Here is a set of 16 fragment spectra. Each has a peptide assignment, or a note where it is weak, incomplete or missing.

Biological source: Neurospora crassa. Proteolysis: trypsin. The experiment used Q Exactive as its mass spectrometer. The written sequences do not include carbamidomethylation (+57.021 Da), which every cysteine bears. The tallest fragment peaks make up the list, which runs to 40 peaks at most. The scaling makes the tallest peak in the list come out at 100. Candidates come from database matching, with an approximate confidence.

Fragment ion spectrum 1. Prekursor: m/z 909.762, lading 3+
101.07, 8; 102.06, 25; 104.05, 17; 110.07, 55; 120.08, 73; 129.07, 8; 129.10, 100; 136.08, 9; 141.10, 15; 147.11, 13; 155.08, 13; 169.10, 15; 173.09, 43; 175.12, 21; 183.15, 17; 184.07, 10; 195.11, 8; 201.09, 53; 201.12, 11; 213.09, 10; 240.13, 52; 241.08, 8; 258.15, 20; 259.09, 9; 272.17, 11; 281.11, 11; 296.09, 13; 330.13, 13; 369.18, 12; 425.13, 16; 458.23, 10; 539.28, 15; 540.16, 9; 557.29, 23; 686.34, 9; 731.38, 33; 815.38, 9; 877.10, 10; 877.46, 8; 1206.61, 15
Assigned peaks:
147.11 → y1
731.38 → y7
1206.61 → b12
129.10 → y1-H2O
201.12 → y2-NH3
458.23 → y9-H3PO4(2+)
240.13 → int(SAV-H2O)
258.15 → int(SAV)
102.06 → E immonium
104.05 → M immonium
110.07 → H immonium
120.08 → F immonium
Proposed sequence: SRSELFAASSAVHPTTATT[Phospho]PPTMSAK at M+1 (0.25); alternatively SRSELFAASSAVHPTTAT[Phospho]TPPTMSAK at M+1 (0.05); alternatively S[Phospho]RSELFAASSAVHPTTATTPPTMSAK at M+1 (0.05)
Localization is not certain.
Precursor neutral mass: 2726.264 Da (M+1 peak)

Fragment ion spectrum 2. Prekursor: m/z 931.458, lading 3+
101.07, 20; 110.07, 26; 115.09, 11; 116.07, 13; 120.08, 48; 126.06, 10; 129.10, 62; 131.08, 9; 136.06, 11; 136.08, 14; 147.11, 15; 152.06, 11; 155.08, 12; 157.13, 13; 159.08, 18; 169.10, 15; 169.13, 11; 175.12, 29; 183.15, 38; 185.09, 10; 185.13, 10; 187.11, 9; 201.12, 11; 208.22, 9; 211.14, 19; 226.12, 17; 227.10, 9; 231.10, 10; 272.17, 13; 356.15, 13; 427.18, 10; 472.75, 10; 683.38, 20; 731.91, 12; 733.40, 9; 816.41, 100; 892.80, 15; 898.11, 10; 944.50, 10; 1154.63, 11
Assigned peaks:
175.12 → y1
816.41 → y8
944.50 → y9
472.75 → y9(2+)
1154.63 → y11
159.08 → b2
131.08 → a2
Proposed sequence: SAVGDTVIARPTGMTT[Phospho]PLKPSAPAMSR (0.25); alternatively SAVGDT[Phospho]VIARPTGMTTPLKPSAPAMSR (0.10); alternatively SAVGDTVIARPTGMT[Phospho]TPLKPSAPAMSR (0.10); alternatively S[Phospho]AVGDTVIARPTGMTTPLKPSAPAMSR (0.05)
Localization is not certain.
Precursor neutral mass: 2791.352 Da

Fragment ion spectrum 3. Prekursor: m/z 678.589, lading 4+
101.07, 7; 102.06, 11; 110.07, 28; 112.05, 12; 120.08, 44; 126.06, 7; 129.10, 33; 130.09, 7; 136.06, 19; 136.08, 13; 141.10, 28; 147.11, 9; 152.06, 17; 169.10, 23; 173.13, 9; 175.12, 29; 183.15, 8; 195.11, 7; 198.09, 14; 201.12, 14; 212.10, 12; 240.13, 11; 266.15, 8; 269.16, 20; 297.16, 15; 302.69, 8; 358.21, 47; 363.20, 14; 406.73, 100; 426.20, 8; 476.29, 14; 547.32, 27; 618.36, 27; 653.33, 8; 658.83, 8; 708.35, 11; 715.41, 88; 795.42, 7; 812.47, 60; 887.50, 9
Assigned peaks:
175.12 → y1
363.20 → y3
476.29 → y4
547.32 → y5
618.36 → y6
715.41 → y7
358.21 → y7(2+)
812.47 → y8
406.73 → y8(2+)
198.09 → b3-H3PO4
297.16 → b4-H3PO4
426.20 → b5-H3PO4
653.33 → b7-H3PO4
101.07 → a2
141.10 → int(PA-CO)
169.10 → int(PA)
195.11 → int(PP)
240.13 → int(PAA)
266.15 → int(PPA)
102.06 → E immonium
110.07 → H immonium
Proposed sequence: AGS[Phospho]VENLAALLHM[Oxidation]HSTAVPPAALTSR at M+1 (0.75); alternatively AGSVENLAALLHM[Oxidation]HS[Phospho]TAVPPAALTSR at M+1 (0.10); alternatively AGSVENLAALLHM[Oxidation]HST[Phospho]AVPPAALTSR at M+1 (0.05)
Localization is not certain.
Source protein: CreD protein (NCU03887, Q7RZE0)
Organism: Neurospora crassa
Precursor neutral mass: 2710.327 Da (M+1 peak)

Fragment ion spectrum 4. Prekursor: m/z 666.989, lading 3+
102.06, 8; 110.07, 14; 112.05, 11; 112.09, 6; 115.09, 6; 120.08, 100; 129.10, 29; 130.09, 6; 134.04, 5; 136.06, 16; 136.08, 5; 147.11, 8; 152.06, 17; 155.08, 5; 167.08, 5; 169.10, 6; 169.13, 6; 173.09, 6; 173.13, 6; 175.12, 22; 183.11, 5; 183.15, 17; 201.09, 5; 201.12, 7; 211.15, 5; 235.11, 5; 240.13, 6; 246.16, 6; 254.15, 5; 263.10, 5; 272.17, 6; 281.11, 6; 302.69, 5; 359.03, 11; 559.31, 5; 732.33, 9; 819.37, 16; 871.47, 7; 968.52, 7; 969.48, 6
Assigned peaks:
175.12 → y1
246.16 → y2
732.33 → y6
819.37 → y7
871.47 → b8-H3PO4
968.52 → b9-H3PO4
102.06 → E immonium
112.09 → R-NH3 immonium
120.08 → F immonium
Proposed sequence: LGFRTS[Phospho]INPISPMEEAR at M+1 (0.60); alternatively LGFRT[Phospho]SINPISPMEEAR at M+1 (0.30)
Localization is not certain.
Source protein: Serine-rich protein (NCU06196, Q7SBH7)
Organism: Neurospora crassa
Precursor neutral mass: 1997.945 Da (M+1 peak)

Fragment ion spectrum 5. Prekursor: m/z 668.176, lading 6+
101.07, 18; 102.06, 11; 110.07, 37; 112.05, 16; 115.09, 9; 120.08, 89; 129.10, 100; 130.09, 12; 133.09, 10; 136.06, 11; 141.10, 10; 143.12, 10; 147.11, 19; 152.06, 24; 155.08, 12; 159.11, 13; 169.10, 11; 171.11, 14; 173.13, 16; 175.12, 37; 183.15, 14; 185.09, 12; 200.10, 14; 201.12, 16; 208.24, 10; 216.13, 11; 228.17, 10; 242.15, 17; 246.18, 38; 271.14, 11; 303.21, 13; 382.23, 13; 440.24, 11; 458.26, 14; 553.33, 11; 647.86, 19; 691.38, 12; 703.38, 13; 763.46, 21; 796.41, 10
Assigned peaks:
147.11 → y1
246.18 → y2
458.26 → y4
796.41 → y15(2+)
200.10 → b2
271.14 → b3
129.10 → y1-H2O
130.09 → y1-NH3
228.17 → y2-H2O
703.38 → b14-H3PO4(2+)
101.07 → a1
102.06 → E immonium
Proposed sequence: QAAQTVADVKS[Phospho]PVQQTKPSPAPTSTTADSKVESKPDVK at M+2 (0.30); alternatively QAAQTVADVKSPVQQTKPS[Phospho]PAPTSTTADSKVESKPDVK at M+2 (0.10); alternatively QAAQT[Phospho]VADVKSPVQQTKPSPAPTSTTADSKVESKPDVK at M+2 (0.10)
Localization is not certain.
Precursor neutral mass: 4003.012 Da (M+2 peak)

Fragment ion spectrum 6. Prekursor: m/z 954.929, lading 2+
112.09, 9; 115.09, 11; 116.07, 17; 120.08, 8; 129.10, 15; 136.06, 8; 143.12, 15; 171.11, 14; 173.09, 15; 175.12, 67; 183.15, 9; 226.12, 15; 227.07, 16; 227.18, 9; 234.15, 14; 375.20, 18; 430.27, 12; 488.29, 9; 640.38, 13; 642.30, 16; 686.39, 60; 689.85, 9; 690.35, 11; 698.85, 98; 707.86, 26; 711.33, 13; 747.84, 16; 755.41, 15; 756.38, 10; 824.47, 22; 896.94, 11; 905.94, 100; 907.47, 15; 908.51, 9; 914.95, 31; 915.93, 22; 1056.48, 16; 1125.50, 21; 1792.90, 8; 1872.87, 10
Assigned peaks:
175.12 → y1
375.20 → y3
488.29 → y4
686.39 → y6
747.84 → y12(2+)
171.11 → b2
1056.48 → b9
755.41 → y7-H3PO4
698.85 → y12-H3PO4(2+)
1125.50 → b10-H3PO4
143.12 → a2
905.94 → precursor-H3PO4(2+)
112.09 → R-NH3 immonium
Proposed sequence: AVEDPIRCDS[Phospho]PTLAER (0.99)
Modifications: phosphorylation on S10
Source protein: coproporphyrinogen oxidase (NCU01546, F5H9D4)
Organism: Neurospora crassa
Precursor neutral mass: 1907.843 Da
Peptide ends: one end was not made by the enzyme

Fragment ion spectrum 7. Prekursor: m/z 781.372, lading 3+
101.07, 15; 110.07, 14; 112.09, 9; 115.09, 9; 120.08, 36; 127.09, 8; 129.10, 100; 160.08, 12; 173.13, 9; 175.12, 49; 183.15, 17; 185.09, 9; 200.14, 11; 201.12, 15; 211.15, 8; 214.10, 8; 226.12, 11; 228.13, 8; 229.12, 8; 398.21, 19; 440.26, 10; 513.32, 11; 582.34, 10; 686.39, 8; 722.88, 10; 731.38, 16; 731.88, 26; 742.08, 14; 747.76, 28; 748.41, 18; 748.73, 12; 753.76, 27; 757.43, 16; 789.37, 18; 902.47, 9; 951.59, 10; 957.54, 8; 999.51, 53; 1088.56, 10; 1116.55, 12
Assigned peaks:
175.12 → y1
789.37 → y7
902.47 → y8
999.51 → y9
1116.55 → b11-H3PO4
101.07 → Q immonium
112.09 → R-NH3 immonium
120.08 → F immonium
Proposed sequence: S[Phospho]RQESFLGTGAKPISMANPNR at M+1 (0.50); alternatively SRQES[Phospho]FLGTGAKPISMANPNR at M+1 (0.20); alternatively SRQESFLGT[Phospho]GAKPISMANPNR at M+1 (0.10)
Localization is not certain.
Precursor neutral mass: 2341.094 Da (M+1 peak)

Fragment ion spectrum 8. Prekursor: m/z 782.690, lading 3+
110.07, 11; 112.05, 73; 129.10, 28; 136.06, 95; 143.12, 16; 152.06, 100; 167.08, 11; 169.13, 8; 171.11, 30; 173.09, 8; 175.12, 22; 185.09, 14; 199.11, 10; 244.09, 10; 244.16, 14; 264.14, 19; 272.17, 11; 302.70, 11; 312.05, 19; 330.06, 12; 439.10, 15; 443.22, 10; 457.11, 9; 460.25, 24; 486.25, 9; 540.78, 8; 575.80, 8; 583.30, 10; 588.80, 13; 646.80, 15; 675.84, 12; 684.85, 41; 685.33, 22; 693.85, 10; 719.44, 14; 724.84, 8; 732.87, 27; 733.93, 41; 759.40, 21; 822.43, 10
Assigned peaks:
175.12 → y1
460.25 → y4
759.40 → y7
646.80 → y12(2+)
443.22 → y4-NH3
Proposed sequence: TSSGM[Oxidation]SPTVTSPPATS[Phospho]PTTPSTR at M+2 (0.50); alternatively TSSGM[Oxidation]SPTVTSPPAT[Phospho]SPTTPSTR at M+2 (0.05)
Localization is not certain.
Precursor neutral mass: 2345.048 Da (M+2 peak)

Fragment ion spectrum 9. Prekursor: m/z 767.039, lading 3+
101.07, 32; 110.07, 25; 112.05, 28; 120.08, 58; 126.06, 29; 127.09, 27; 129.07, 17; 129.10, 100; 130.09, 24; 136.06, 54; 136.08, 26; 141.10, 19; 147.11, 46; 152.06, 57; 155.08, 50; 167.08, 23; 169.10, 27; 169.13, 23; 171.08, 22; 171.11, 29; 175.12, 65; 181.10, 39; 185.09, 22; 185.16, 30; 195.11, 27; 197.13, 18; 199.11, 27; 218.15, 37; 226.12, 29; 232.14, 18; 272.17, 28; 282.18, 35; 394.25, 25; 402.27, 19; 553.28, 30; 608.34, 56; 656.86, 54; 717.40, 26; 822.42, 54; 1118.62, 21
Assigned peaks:
147.11 → y1
218.15 → y2
402.27 → y4
129.10 → y1-H2O
130.09 → y1-NH3
282.18 → b3-H2O
185.16 → a2
101.07 → Q immonium
120.08 → F immonium
Proposed sequence: VLSITTS[Phospho]PGAGANQEDQFALAK at M+1 (0.35); alternatively VLS[Phospho]ITTSPGAGANQEDQFALAK at M+1 (0.10); alternatively VLSITT[Phospho]SPGAGANQEDQFALAK at M+1 (0.05)
Localization is not certain.
Precursor neutral mass: 2298.095 Da (M+1 peak)

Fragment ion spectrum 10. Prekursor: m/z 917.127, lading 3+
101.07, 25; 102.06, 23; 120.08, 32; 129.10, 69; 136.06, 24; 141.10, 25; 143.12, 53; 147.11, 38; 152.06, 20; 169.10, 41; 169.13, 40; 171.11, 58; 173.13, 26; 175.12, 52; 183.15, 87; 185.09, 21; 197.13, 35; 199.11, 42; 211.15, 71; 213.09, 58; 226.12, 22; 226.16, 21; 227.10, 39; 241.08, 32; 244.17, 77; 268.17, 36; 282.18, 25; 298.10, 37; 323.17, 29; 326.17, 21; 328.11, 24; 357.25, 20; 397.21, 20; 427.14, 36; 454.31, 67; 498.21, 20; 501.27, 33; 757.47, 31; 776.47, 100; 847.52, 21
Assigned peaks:
147.11 → y1
357.25 → y3
454.31 → y4
776.47 → y7
847.52 → y8
328.11 → b3
498.21 → b5
129.10 → y1-H2O
101.07 → Q immonium
Proposed sequence: DDPLGPLGASTPTATDT[Phospho]PLAPPQPPLK at M+2 (0.45); alternatively DDPLGPLGAST[Phospho]PTATDTPLAPPQPPLK at M+2 (0.20); alternatively DDPLGPLGAS[Phospho]TPTATDTPLAPPQPPLK at M+2 (0.10); alternatively DDPLGPLGASTPTAT[Phospho]DTPLAPPQPPLK at M+2 (0.10)
Localization is not certain.
Source protein: Vacuolar protein sorting-associated protein Vps5 (NCU04137, F5HEM8)
Organism: Neurospora crassa
Precursor neutral mass: 2748.359 Da (M+2 peak)

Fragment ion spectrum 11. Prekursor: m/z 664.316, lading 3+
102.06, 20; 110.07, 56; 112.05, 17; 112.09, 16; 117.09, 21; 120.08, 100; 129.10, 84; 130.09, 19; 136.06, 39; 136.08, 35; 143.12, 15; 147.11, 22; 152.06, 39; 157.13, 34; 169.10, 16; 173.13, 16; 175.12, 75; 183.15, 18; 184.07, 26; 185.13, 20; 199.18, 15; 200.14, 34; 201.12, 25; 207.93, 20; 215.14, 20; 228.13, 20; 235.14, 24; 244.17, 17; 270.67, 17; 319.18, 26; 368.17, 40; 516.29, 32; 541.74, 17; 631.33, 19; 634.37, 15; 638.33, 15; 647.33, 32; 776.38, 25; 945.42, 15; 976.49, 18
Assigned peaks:
175.12 → y1
516.29 → y5
647.33 → y6
776.38 → y7
976.49 → y9
235.14 → b4-H2O(2+)
368.17 → b6-H2O(2+)
541.74 → b9-H2O(2+)
228.13 → int(GLG)
102.06 → E immonium
112.09 → R-NH3 immonium
136.08 → Y immonium
Proposed sequence: RRSSVS[Phospho]PYSLEMGLGNR at M+2 (0.35); alternatively RRSS[Phospho]VSPYSLEMGLGNR at M+2 (0.25); alternatively RRS[Phospho]SVSPYSLEMGLGNR at M+2 (0.25)
Localization is not certain.
Source protein: UPF0016 domain-containing protein (NCU01990, Q7SFP1)
Organism: Neurospora crassa
Precursor neutral mass: 1989.926 Da (M+2 peak)

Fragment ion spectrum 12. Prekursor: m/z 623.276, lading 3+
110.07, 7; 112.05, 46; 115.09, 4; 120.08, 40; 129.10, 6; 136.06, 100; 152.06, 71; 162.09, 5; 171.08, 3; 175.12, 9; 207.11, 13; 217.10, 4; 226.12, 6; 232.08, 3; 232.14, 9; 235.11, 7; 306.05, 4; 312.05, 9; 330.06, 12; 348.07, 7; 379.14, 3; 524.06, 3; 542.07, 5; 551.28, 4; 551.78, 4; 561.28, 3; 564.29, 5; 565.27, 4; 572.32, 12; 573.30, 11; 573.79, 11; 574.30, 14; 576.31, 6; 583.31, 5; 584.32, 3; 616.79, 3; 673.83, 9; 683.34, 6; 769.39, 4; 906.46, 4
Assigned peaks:
175.12 → y1
572.32 → y6
235.11 → b2
683.34 → y7-NH3
769.39 → y8-H3PO4
906.46 → y9-H3PO4
561.28 → y11-H3PO4(2+)
673.83 → y13-H3PO4(2+)
217.10 → b2-H2O
207.11 → a2
110.07 → H immonium
120.08 → F immonium
Proposed sequence: FSSTPQSQHS[Phospho]QPASAAR at M+1 (0.85)
Modifications: phosphorylation on S10
Source protein: EDC4-like protein pdc1 beta-propeller domain-containing protein (NCU05375, V5IPU5)
Organism: Neurospora crassa
Precursor neutral mass: 1866.806 Da (M+1 peak)

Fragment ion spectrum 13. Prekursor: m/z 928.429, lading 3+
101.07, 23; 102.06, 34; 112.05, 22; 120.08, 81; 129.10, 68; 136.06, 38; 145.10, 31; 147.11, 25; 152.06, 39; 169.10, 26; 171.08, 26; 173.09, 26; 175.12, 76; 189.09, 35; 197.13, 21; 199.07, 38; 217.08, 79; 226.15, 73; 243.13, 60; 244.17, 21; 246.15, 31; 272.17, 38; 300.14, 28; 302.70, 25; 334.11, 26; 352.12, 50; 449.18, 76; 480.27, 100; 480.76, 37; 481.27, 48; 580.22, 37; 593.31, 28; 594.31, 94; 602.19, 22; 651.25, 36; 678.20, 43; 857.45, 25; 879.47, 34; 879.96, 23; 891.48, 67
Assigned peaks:
175.12 → y1
246.15 → y2
480.27 → y4
594.31 → y5
891.48 → y8
173.09 → b2
480.76 → y9-H3PO4(2+)
593.31 → y12-H3PO4(2+)
145.10 → a2
120.08 → F immonium
Proposed sequence: TAPKS[Phospho]ATATSFAIGNGPAS[Phospho]PTVNPHAR at M+2 (0.30); alternatively TAPKSATATS[Phospho]FAIGNGPAS[Phospho]PTVNPHAR at M+2 (0.20); alternatively TAPKSAT[Phospho]ATSFAIGNGPAS[Phospho]PTVNPHAR at M+2 (0.20); alternatively TAPKSATAT[Phospho]SFAIGNGPAS[Phospho]PTVNPHAR at M+2 (0.10)
Localization is not certain.
Source protein: Uncharacterized protein (NCU07238, Q7RWA8)
Organism: Neurospora crassa
Precursor neutral mass: 2782.265 Da (M+2 peak)

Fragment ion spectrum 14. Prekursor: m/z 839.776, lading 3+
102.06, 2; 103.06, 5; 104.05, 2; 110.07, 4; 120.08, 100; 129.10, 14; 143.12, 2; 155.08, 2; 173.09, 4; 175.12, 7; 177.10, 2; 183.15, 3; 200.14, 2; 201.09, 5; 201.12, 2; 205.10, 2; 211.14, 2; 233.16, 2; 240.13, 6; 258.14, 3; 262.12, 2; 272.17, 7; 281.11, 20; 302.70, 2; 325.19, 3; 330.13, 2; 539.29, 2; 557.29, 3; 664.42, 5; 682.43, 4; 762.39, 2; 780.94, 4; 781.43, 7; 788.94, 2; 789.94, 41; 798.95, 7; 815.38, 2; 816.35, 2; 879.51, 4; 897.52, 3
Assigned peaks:
175.12 → y1
272.17 → y2
762.39 → y6
129.10 → b2(2+)
664.42 → y6-H3PO4
879.51 → y8-H3PO4
102.06 → E immonium
Proposed sequence: KKEDSISLNSPLNISQPLIS[Phospho]PR at M+1 (0.45); alternatively KKEDSISLNS[Phospho]PLNISQPLISPR at M+1 (0.10); alternatively KKEDSISLNSPLNIS[Phospho]QPLISPR at M+1 (0.05)
Localization is not certain.
Precursor neutral mass: 2516.306 Da (M+1 peak)

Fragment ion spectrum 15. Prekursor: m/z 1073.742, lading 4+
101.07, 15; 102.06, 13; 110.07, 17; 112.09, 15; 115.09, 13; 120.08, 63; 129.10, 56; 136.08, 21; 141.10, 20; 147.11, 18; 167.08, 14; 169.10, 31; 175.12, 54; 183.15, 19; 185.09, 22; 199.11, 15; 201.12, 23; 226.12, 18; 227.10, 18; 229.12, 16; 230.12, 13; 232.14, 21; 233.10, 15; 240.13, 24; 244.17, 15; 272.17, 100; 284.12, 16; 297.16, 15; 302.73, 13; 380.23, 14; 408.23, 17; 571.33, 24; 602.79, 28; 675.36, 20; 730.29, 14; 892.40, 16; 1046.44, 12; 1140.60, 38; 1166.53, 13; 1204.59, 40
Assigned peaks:
175.12 → y1
232.14 → y2
675.36 → y6
1204.59 → y11
602.79 → y11(2+)
730.29 → b20(3+)
1140.60 → y11-CH4SO
1166.53 → b22-H3PO4(2+)
230.12 → int(AAS)
284.12 → int(PAD)
101.07 → Q immonium
102.06 → E immonium
110.07 → H immonium
112.09 → R-NH3 immonium
Proposed sequence: RS[Phospho]DSDAASRGPPTHDENGEEIQTQNISIPADM[Oxidation]VGCIIGR at M+2 (0.20); alternatively RSDS[Phospho]DAASRGPPTHDENGEEIQTQNISIPADM[Oxidation]VGCIIGR at M+2 (0.15); alternatively RSDSDAAS[Phospho]RGPPTHDENGEEIQTQNISIPADM[Oxidation]VGCIIGR at M+2 (0.05); alternatively RSDSDAAS[Phospho]RGPPTHDEN[Deamidated]GEEIQTQNISIPADM[Oxidation]VGCIIGR at M+1 (0.05)
Precursor neutral mass: 4290.939 Da (M+2 peak)

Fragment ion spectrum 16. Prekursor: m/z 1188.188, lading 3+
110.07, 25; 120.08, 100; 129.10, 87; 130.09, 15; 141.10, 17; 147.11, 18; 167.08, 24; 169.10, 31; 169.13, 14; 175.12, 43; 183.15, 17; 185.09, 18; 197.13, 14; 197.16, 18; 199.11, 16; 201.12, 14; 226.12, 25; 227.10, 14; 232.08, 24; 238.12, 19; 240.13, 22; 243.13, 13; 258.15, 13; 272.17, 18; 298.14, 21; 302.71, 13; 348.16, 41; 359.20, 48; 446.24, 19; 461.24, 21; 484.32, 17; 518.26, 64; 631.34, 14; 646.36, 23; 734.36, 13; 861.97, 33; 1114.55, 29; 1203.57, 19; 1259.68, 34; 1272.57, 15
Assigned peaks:
147.11 → y1
1114.55 → y10
129.10 → y1-H2O
130.09 → y1-NH3
258.15 → y2-H2O
110.07 → H immonium
Proposed sequence: AEKKDDDDSESADEVPVHES[Phospho]LAPDAAQNEIEK at M+1 (0.30); alternatively AEKKDDDDS[Phospho]ESADEVPVHESLAPDAAQNEIEK at M+1 (0.10); alternatively AEKKDDDDSES[Phospho]ADEVPVHESLAPDAAQNEIEK at M+1 (0.10)
Localization is not certain.
Precursor neutral mass: 3561.542 Da (M+1 peak)